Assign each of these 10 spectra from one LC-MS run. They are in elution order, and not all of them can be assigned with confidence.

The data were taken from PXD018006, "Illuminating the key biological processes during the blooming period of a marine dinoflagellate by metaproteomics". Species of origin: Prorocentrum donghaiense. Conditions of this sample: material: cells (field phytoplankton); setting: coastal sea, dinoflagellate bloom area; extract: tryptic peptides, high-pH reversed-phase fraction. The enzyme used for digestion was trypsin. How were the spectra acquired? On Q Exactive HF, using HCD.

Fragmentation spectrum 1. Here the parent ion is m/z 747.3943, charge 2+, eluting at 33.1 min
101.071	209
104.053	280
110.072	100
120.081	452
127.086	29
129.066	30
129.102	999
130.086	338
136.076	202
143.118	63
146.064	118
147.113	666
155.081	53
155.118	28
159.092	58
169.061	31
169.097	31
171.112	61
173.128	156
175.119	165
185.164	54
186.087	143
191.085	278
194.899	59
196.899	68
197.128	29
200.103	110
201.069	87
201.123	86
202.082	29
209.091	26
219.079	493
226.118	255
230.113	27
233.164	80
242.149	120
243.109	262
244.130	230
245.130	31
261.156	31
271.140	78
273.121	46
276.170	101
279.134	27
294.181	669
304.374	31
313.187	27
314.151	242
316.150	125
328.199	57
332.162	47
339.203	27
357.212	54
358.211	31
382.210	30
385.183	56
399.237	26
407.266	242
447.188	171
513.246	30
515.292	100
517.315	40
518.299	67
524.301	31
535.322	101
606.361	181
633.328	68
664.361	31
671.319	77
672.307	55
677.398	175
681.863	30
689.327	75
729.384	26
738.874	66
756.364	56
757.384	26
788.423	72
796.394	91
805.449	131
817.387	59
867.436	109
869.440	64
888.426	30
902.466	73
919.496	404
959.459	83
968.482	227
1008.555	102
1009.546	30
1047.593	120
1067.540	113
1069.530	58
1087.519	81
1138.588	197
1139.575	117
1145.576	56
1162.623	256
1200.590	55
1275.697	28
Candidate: MSIDKNQAAQLFK
Conf.: 0.99
Modifications: none
Precursor error: +2.2 ppm
Explained peaks:
mz,ion
101.07,imm. Q
104.05,imm. M
120.08,imm. F
129.10,y1-H2O
130.09,y1-NH3
147.11,y1
173.13,internal SI-CO
191.09,a2
200.10,internal QA
201.07,b2-H2O
201.12,internal SI
219.08,b2
242.15,internal QL
243.11,internal NQ
244.13,internal DK
271.14,internal QAA
276.17,y2-H2O
294.18,y2
313.19,internal AQL
314.15,b3-H2O
316.15,internal SID
332.16,b3
339.20,y6²⁺
357.21,internal IDK
385.18,internal NQAA
407.27,y3
447.19,b4
517.32,y4-H2O
518.30,y4-NH3
524.30,y9²⁺
535.32,y4
606.36,y5
671.32,b6-H2O
672.31,b6-NH3
677.40,y6
681.86,y12²⁺
689.33,b6
738.87,parent-NH3²⁺
788.42,y7-NH3
805.45,y7
817.39,b7
888.43,b8
902.47,y8-NH3
919.50,y8
959.46,b9
1047.59,y9
1087.52,b10
1162.62,y10
1200.59,b11
1275.70,y11

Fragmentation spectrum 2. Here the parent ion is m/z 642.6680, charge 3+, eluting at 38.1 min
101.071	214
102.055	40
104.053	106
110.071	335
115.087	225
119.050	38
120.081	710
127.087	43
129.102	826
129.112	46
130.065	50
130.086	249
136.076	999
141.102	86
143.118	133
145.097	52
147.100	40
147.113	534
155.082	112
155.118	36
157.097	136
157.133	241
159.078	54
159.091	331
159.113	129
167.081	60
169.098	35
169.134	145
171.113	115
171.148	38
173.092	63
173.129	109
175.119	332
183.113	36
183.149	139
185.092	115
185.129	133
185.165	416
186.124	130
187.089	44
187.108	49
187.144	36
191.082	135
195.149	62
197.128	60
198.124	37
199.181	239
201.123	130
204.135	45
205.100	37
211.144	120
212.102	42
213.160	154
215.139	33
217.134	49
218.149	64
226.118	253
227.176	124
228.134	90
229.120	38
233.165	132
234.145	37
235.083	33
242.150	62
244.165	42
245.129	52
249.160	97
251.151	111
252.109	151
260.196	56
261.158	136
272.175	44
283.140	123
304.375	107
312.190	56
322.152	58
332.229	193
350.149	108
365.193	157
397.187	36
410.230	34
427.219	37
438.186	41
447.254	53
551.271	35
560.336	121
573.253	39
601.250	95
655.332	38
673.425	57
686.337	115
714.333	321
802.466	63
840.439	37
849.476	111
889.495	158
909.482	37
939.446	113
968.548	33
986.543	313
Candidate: YWNHLPQPSELLDGKK picked at isotope +1
Conf.: 0.99
Modifications: none
Explained peaks:
mz,ion
101.07,imm. Q
102.06,imm. E
110.07,imm. H
129.10,y1-H2O
130.09,y1-NH3
136.08,imm. Y
147.11,y1
159.09,imm. W
322.15,a2
332.23,y3
350.15,b2
365.19,internal NHL
397.19,b6-H2O²⁺
427.22,internal PSEL
438.19,internal WNH
447.25,y4
551.27,internal WNHL
560.34,y5
573.25,a4
601.25,b4
655.33,internal PSELLD
673.43,y6
686.34,a5
714.33,b5
802.47,y7
889.50,y8
939.45,b7
968.55,y9-H2O
986.54,y9

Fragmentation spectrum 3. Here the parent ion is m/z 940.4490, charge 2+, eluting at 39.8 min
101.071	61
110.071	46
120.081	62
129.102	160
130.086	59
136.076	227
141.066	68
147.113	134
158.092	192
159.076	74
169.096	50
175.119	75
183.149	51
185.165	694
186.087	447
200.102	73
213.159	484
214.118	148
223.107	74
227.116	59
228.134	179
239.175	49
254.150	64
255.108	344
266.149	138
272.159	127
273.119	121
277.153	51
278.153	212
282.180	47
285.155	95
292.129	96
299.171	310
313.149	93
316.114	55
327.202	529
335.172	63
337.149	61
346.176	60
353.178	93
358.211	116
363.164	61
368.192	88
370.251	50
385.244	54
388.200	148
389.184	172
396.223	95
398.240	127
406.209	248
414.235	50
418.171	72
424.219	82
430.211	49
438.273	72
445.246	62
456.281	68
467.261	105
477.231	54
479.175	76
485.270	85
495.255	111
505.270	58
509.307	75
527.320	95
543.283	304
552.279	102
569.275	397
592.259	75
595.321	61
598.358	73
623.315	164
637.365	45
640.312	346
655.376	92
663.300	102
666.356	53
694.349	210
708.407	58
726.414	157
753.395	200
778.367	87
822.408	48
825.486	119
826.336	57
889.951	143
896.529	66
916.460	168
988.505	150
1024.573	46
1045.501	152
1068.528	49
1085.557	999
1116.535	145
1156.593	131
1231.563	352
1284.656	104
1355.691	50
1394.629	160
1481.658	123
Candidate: LVNASYDAEYLAYQMK picked at isotope +1
Conf.: 0.99
Modifications: none
Explained peaks:
mz,ion
101.07,imm. Q
129.10,y1-H2O
130.09,y1-NH3
136.08,imm. Y
147.11,y1
185.17,a2
213.16,b2
255.11,internal NAS-H2O
273.12,internal NAS
278.15,y2
285.16,internal VNA
316.11,internal DAE
327.20,b3
363.16,internal AYQ
388.20,y3-H2O
389.18,y3-NH3
398.24,b4
406.21,y3
467.26,b5-H2O
477.23,internal AEYL
479.18,internal YDAE
485.27,b5
569.28,y4
640.31,y5
753.40,y6
916.46,y7
1045.50,y8
1116.54,y9
1231.56,y10
1394.63,y11
1481.66,y12

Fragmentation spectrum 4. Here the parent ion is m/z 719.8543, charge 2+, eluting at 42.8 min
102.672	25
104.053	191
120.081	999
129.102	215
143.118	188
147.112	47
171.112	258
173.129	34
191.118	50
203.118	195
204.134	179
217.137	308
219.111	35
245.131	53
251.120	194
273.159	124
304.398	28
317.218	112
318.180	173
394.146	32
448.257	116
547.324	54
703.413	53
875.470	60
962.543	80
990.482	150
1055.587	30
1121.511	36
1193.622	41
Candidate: VAFMDGN(deam)GVVMLGK
Conf.: 0.98
Modifications: deamidation on N7
Precursor error: -3.9 ppm
Explained peaks:
mz,ion
104.05,imm. M
120.08,imm. F
129.10,y1-H2O
143.12,a2
147.11,y1
171.11,b2
191.12,internal AF-CO
204.13,y2
217.14,internal ML-CO
219.11,internal AF
245.13,internal ML
317.22,y3
318.18,b3
448.26,y4
547.32,y5
703.41,y7
875.47,y9
990.48,y10

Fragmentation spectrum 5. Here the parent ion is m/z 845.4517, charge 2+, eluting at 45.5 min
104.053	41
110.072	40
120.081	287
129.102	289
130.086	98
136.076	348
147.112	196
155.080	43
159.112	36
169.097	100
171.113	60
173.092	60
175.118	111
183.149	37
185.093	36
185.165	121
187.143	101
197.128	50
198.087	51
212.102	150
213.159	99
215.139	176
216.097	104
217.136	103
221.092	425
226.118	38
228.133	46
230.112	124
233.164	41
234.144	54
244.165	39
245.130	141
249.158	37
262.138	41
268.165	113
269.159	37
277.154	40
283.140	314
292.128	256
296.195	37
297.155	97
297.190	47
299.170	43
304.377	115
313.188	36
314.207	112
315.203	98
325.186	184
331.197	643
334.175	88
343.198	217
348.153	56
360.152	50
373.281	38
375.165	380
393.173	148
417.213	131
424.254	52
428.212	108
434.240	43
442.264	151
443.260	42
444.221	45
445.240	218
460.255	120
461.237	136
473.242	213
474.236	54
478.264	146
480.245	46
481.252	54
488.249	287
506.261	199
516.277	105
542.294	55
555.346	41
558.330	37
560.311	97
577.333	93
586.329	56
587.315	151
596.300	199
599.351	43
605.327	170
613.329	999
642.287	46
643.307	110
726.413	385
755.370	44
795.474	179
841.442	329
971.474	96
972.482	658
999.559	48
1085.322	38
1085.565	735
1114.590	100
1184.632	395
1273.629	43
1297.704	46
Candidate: none found

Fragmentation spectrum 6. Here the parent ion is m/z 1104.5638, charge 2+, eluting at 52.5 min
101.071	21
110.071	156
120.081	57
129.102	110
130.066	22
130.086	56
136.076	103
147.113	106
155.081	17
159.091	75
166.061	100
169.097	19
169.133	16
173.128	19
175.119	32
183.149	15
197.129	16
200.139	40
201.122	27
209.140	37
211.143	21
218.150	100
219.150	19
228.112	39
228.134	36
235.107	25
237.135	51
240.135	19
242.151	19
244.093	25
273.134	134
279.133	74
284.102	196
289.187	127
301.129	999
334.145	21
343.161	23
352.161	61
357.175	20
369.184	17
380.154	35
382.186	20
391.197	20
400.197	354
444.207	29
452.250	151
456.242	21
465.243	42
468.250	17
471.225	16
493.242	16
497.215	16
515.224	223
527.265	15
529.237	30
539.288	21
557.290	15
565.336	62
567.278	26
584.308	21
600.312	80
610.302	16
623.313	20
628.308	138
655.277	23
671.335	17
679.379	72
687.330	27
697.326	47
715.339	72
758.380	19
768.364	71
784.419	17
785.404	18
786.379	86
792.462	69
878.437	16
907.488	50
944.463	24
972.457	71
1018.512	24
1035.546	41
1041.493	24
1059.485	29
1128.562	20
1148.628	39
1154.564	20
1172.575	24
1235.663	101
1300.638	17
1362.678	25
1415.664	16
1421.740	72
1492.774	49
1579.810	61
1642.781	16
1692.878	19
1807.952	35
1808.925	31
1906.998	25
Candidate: YHVDLSAWSLQDLNLYAAK picked at isotope +1
Conf.: 0.99
Modifications: none
Explained peaks:
mz,ion
101.07,imm. Q
110.07,imm. H
129.10,y1-H2O
130.09,y1-NH3
136.08,imm. Y
147.11,y1
159.09,imm. W
200.14,y2-H2O
201.12,y2-NH3
209.14,internal HV-CO
218.15,y2
228.13,internal LN
235.11,internal YA
237.14,internal HV
242.15,internal LQ
244.09,internal QD
273.13,a2
289.19,y3
301.13,b2
343.16,internal DLN
352.16,internal HVD
357.18,internal LQD
382.19,b3-H2O
391.20,internal NLY
400.20,b3
444.21,internal SLQD
452.25,y4
456.24,internal DLNL
465.24,internal HVDL
497.22,b4-H2O
515.22,b4
565.34,y5
600.31,a5
610.30,b5-H2O
628.31,b5
679.38,y6
697.33,b6-H2O
715.34,b6
758.38,a7
768.36,b7-H2O
786.38,b7
792.46,y7
878.44,b15²⁺
907.49,y8
944.46,a8
972.46,b8
1018.51,y9-NH3
1035.55,y9
1059.49,b9
1148.63,y10
1154.56,b10-H2O
1172.58,b10
1235.66,y11
1300.64,b11
1415.66,b12
1421.74,y12
1492.77,y13
1579.81,y14
1642.78,b14
1907.00,y17

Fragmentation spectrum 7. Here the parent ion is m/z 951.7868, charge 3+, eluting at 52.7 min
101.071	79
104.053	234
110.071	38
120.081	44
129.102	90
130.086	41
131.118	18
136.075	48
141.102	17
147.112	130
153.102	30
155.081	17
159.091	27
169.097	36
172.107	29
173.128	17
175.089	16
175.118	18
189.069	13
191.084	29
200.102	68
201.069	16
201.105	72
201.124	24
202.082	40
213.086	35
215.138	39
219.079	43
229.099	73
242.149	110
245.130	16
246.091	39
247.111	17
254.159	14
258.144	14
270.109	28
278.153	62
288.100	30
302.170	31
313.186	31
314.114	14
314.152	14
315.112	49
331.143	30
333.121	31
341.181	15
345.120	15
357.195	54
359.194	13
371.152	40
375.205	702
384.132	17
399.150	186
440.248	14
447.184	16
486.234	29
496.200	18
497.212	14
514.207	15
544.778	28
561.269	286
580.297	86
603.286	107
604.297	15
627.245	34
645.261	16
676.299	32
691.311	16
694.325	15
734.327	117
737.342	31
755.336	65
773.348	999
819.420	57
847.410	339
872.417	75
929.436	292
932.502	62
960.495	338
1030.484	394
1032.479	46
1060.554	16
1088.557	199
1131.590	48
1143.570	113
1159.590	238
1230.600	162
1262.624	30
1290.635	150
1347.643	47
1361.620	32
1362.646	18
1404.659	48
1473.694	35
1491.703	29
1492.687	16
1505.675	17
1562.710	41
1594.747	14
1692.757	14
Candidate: RPAYDMLIQAMGGSMSITGVPDGEPMK picked at isotope +1
Conf.: 0.99
Modifications: none
Explained peaks:
mz,ion
101.07,imm. Q
104.05,imm. M
129.10,y1-H2O
130.09,y1-NH3
136.08,imm. Y
141.10,internal PA-CO
147.11,y1
169.10,internal PA
172.11,internal QA-CO
173.13,internal SI-CO
189.07,internal MG
191.08,internal SM-CO
200.10,internal QA
201.07,internal SM-H2O
201.11,internal PM-CO
201.12,internal SI
202.08,internal GGS
213.09,internal PD
215.14,internal IT
219.08,internal SM
229.10,internal PM
242.15,internal IQ
245.13,internal ML
246.09,internal MGG
254.16,b2
258.14,internal TGV
270.11,internal PDG
278.15,y2
302.17,internal SIT
313.19,internal IQA
331.14,internal QAM
333.12,internal MGGS
357.20,y3-H2O
359.19,internal SITG
375.21,y3
399.15,internal PDGE
447.18,internal PAYD
486.23,y4-H2O
496.20,internal PDGEP
544.78,b9²⁺
561.27,y5
580.30,b10²⁺
603.29,b5
627.25,internal PDGEPM
676.30,y6
691.31,internal PAYDML
694.33,b13-NH3²⁺
734.33,b6
755.34,y7-H2O
773.35,y7
819.42,a7
847.41,b7
872.42,y8
929.44,y9
932.50,a8
960.50,b8
1030.48,y10
1060.55,a9
1088.56,b9
1131.59,a10
1143.57,y11
1159.59,b10
1230.60,y12
1290.64,b11
1347.64,b12
1473.69,b14-H2O
1491.70,b14
1562.71,y16
1692.76,b16-NH3

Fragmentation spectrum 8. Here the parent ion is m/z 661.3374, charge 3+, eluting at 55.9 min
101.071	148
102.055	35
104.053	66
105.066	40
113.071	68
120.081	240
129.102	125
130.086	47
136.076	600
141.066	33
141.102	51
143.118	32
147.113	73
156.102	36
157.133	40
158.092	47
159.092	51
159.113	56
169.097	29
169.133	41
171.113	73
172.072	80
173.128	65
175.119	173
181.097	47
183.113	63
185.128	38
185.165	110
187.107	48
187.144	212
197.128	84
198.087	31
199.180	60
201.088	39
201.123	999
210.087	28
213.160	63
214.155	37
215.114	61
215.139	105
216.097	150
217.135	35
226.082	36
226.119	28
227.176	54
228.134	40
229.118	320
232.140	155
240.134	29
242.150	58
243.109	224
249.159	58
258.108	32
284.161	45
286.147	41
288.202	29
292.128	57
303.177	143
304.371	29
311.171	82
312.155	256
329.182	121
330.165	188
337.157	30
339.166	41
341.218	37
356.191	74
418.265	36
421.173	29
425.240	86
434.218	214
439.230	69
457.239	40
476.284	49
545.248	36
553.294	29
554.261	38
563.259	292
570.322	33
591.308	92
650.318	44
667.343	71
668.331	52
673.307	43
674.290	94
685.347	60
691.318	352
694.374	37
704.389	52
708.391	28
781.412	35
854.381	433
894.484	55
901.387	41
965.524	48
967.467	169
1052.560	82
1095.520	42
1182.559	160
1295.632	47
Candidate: DITINGAISQLYQEMAGR picked at isotope +2
Conf.: 0.99
Modifications: none
Explained peaks:
mz,ion
101.07,imm. Q
102.06,imm. E
104.05,imm. M
136.08,imm. Y
157.13,internal AI-CO
158.09,y1-NH3
172.07,internal NG
175.12,y1
185.13,internal AI
187.14,internal IT-CO
197.13,internal IT-H2O
198.09,internal SQ-H2O
201.12,a2
214.16,internal QL-CO
215.11,y2-NH3
215.14,internal IT
216.10,internal SQ
228.13,internal IN
229.12,b2
232.14,y2
242.15,internal QL
243.11,internal NGA
258.11,internal QE
286.15,y3-NH3
292.13,internal YQ
303.18,y3
311.17,internal TIN-H2O
312.16,b3-H2O
329.18,internal TIN
330.17,b3
337.16,y6-H2O²⁺
356.19,internal INGA
421.17,internal YQE
425.24,b4-H2O
434.22,y4
545.25,y5-H2O
563.26,y5
667.34,b7-H2O
673.31,y6-H2O
674.29,y6-NH3
685.35,b7
691.32,y6
781.41,b8-NH3
854.38,y7
967.47,y8
1095.52,y9
1182.56,y10
1295.63,y11

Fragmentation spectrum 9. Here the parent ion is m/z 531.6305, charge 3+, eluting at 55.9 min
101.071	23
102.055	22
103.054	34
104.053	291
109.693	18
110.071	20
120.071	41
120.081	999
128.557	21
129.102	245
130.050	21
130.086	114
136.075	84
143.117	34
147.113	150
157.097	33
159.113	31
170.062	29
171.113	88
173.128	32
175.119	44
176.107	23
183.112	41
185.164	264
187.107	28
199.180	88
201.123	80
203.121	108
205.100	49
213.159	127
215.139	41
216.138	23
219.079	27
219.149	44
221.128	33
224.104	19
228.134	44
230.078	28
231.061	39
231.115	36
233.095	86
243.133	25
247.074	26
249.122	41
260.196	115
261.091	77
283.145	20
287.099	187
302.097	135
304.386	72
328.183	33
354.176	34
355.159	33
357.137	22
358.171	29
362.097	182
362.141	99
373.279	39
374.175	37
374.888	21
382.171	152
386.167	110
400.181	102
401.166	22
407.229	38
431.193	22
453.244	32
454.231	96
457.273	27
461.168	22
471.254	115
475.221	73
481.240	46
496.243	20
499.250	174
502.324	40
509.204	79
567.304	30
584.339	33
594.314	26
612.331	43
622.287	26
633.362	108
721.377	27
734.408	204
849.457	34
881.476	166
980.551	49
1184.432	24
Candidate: IGGGDVLVFTMEIIK picked at isotope +1
Conf.: 0.99
Modifications: none
Explained peaks:
mz,ion
102.06,imm. E
104.05,imm. M
120.08,imm. F
129.10,y1-H2O
130.09,y1-NH3
143.12,a2
147.11,y1
171.11,b2
185.16,internal VL-CO
205.10,internal TM-CO
213.16,internal VL
215.14,internal EI-CO
221.13,internal FT-CO
228.13,b3
230.08,internal GGD
233.10,internal TM
243.13,internal EI
249.12,internal FT
260.20,y2
261.09,internal ME
287.10,internal GGGD
328.18,internal DVL
373.28,y3
374.18,internal MEI
382.17,b5-H2O
400.18,b5
471.25,a6
475.22,internal TMEI
481.24,b6-H2O
499.25,b6
502.32,y4
509.20,internal FTME
584.34,a7
612.33,b7
633.36,y5
734.41,y6
881.48,y7
980.55,y8

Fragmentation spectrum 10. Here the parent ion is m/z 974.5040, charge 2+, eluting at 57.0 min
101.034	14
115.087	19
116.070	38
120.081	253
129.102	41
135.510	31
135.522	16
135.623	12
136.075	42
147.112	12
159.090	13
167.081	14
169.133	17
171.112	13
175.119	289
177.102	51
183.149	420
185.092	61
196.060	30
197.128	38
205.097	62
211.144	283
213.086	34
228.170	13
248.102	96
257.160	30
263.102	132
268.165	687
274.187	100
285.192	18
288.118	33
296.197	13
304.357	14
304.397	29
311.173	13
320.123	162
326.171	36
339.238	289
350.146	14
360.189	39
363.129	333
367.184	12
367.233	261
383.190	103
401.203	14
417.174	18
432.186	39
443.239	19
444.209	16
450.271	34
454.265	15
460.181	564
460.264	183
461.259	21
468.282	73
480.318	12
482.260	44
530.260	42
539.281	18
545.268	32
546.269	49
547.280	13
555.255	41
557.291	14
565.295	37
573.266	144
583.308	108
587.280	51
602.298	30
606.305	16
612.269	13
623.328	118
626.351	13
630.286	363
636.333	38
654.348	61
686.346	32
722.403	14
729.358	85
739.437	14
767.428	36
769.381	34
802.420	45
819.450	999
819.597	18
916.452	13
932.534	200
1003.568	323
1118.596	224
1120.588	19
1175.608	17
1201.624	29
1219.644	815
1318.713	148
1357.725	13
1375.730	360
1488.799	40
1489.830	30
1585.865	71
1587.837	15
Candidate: (carb)-GFDPLGVTDALPVYWVR
Conf.: 0.90
Modifications: carbamylation on the N-terminus
Precursor error: +2.3 ppm
Explained peaks:
mz,ion
101.03,b1
120.08,imm. F
136.08,imm. Y
159.09,imm. W
169.13,internal PV-CO
171.11,internal LG
175.12,y1
183.15,internal PL-CO
185.09,internal DP-CO
197.13,internal PV
211.14,internal PL
213.09,internal DP
248.10,b2
257.16,y2-NH3
263.10,internal FD
268.17,internal PLG
274.19,y2
288.12,internal TDA
326.17,internal DPL
350.15,internal YW
360.19,internal PVY
363.13,b3
367.23,internal PLGV
383.19,internal DPLG
401.20,internal TDAL
432.19,a4
443.24,y3-NH3
460.18,b4
460.26,y3
468.28,internal PLGVT
545.27,a5
546.27,internal PVYW
555.26,b5-H2O
573.27,b5
583.31,internal PLGVTD
606.31,y4-NH3
623.33,y4
630.29,b6
722.40,y5
729.36,b7
802.42,y6-NH3
819.45,y6
932.53,y7
1003.57,y8
1118.60,y9
1201.62,y10-H2O
1219.64,y10
1318.71,y11
1357.73,y12-H2O
1375.73,y12
1585.87,y14